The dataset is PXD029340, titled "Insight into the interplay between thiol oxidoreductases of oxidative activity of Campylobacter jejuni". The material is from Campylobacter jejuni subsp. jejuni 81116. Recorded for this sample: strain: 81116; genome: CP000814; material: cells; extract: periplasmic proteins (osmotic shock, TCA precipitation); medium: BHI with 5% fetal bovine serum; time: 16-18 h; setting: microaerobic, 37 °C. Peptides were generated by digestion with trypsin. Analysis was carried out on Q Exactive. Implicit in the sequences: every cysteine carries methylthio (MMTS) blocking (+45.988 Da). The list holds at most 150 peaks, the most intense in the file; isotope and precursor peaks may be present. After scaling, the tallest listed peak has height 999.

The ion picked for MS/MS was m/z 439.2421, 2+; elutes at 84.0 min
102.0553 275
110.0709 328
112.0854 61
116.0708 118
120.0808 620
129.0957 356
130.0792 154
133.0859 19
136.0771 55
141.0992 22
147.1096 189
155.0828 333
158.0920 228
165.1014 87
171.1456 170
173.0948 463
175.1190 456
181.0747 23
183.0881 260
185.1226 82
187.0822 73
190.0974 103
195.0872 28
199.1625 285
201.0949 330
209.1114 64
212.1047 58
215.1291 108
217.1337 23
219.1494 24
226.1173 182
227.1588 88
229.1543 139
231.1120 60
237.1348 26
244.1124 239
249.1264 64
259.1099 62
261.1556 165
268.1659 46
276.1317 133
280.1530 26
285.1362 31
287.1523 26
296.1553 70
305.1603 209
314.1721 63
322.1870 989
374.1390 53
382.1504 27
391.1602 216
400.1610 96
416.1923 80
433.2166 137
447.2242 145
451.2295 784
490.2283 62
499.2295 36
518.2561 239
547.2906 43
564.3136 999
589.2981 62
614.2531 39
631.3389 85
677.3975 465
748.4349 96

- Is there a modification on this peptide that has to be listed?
  Negative.

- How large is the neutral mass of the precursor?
  M = (m/z − 1.00728) × 2 = 876.470 Da.

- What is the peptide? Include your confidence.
  1. EALLEFR	0.99

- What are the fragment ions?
  102.0553 is a1, 112.0854 is Imm-R-NH3, 120.0808 is Imm-F, 158.0920 is y1-NH3, 173.0948 is a2, 175.1190 is y1, 305.1603 is y2-NH3, 314.1721 is b3, 322.1870 is y2, 433.2166 is y3-H2O, 451.2295 is y3, 547.2906 is y4-NH3, 564.3136 is y4, 677.3975 is y5, 748.4349 is y6

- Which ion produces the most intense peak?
  The signal at m/z 564.3136 corresponds to y4, namely the last 4 residues (LEFR), charge 1+.